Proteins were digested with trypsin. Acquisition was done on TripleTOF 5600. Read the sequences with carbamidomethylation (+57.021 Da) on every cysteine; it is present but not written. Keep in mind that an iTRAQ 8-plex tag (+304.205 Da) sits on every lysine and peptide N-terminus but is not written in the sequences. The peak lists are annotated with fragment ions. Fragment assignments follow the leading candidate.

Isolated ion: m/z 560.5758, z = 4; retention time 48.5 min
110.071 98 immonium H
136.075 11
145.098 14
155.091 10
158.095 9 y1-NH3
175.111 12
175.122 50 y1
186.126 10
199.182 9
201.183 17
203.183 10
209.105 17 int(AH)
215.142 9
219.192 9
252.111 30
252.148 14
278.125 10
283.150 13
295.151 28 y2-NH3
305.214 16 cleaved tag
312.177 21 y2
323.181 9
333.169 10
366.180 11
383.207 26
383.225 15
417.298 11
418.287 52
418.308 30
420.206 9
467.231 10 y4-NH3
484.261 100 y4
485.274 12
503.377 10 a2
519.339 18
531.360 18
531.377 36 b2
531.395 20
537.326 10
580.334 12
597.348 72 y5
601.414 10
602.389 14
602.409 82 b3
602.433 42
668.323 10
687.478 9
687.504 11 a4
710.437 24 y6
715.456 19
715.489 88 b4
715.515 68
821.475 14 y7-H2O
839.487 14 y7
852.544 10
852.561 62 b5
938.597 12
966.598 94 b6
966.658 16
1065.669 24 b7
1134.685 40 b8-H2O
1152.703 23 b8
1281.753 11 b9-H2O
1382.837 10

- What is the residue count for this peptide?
  Its length is 17 residues.

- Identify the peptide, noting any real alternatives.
  LLALHNVSFTELLTAHR
Probability: 0.99